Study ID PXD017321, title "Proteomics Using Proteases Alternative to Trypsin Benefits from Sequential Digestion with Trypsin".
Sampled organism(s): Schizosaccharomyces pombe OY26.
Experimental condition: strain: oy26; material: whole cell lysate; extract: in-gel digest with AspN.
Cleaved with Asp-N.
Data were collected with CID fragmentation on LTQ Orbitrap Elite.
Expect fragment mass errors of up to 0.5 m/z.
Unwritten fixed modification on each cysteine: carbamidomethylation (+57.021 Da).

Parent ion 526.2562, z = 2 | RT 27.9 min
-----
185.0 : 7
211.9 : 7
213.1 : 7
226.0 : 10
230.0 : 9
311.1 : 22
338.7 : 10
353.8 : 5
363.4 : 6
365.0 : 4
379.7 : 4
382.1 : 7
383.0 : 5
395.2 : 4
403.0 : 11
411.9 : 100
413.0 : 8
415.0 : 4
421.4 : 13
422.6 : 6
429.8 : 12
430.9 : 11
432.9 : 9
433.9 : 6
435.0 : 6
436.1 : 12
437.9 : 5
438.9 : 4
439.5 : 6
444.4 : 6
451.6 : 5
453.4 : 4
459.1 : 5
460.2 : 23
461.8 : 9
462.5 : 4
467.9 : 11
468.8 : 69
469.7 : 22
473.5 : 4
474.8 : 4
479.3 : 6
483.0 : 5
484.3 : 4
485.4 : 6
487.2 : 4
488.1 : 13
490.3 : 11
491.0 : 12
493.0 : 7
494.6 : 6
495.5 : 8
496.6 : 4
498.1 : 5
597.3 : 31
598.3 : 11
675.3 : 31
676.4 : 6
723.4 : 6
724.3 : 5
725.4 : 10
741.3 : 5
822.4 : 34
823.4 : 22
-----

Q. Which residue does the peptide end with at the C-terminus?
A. Glutamate [E].

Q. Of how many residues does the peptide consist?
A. 9 residues in total.

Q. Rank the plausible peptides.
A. {"DNPKSKAYE": "secure, 99%"}

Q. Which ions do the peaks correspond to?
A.
311.1 y2
382.1 y3
597.3 y5
725.4 y6
822.4 y7
411.9 y7^2
468.8 y8^2
230.0 b2
741.3 b7
213.1 b2-NH3
723.4 b7-H2O
598.3 y5 iso1
823.4 y7 iso1

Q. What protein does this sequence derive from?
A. Putative alpha,alpha-trehalose-phosphate synthase [UDP-forming] 106 kDa subunit (SPAC2E11.16c, O14081), residues 291 to 299.